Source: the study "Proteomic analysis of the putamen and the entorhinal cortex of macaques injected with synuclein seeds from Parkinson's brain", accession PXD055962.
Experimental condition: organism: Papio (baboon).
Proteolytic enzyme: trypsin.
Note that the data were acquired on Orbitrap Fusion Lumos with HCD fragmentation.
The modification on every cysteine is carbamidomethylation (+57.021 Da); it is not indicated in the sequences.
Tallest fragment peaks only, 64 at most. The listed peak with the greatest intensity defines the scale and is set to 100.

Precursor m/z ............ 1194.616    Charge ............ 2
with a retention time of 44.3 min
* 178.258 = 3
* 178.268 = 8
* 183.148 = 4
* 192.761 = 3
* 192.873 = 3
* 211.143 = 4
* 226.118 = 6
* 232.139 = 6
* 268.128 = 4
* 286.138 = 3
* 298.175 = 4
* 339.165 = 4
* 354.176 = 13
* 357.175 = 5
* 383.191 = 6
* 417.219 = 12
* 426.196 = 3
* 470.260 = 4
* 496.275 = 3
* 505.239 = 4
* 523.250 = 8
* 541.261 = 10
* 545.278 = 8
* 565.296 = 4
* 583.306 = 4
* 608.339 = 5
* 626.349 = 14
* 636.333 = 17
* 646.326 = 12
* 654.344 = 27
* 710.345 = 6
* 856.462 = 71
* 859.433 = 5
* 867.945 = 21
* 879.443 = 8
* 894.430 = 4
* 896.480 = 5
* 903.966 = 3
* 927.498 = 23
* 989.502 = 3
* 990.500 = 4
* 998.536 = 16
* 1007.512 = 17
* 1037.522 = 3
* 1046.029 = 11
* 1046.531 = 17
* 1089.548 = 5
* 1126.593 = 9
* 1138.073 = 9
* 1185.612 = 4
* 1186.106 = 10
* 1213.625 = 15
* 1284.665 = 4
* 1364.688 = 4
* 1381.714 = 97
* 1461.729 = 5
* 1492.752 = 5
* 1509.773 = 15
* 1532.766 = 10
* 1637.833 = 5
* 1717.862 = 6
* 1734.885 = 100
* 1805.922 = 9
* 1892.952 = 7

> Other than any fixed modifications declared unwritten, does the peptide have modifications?
No, there is none to report.

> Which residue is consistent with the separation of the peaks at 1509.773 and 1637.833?
With a residue mass of 128.059, glutamine (Q) matches the gap of 128.060.

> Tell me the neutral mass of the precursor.
Taking the proton mass 1.00728 off the m/z and then multiplying by 2 gives 2387.217 Da.

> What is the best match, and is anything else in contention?
LPSPTSAPQQPASQAAPLTQGQGR
Assignment confidence: 0.99
Also possible: -

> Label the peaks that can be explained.
232.139 → y2
417.219 → y4
545.278 → y5
646.326 → y6
856.462 → y8
927.498 → y9
998.536 → y10
1126.593 → y11
1213.625 → y12
1284.665 → y13
1381.714 → y14
1509.773 → y15
1637.833 → y16
1734.885 → y17
867.945 → y17 2+
1805.922 → y18
1892.952 → y19
1046.029 → y21 2+
1089.548 → y22 2+
1138.073 → y23 2+
211.143 → b2
298.175 → b3
496.275 → b5
583.306 → b6
654.344 → b7
1007.512 → b10
1461.729 → b15
1532.766 → b16
1364.688 → y14-NH3
1492.752 → y15-NH3
1717.862 → y17-NH3
859.433 → y17-NH3 2+
1037.522 → y21-NH3 2+
565.296 → b6-H2O
636.333 → b7-H2O
989.502 → b10-H2O
183.148 → a2
626.349 → a7
1185.612 → parent-H2O 2+
1186.106 → parent-NH3 2+
226.118 → int(PQ)
268.128 → int(SPT-H2O)
286.138 → int(SPT)
354.176 → int(PQQ)
357.175 → int(PTSA)
383.191 → int(PSPT)
541.261 → int(PSPTSA)
990.500 → b10-H2O isotope
1046.531 → y21 2+ isotope

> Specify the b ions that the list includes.
b2, b3, b5, b6, b7, b10, b15 and b16.

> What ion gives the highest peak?
m/z 1734.885 is y17: the last 17 residues (PQQPASQAAPLTQGQGR), charge 1+.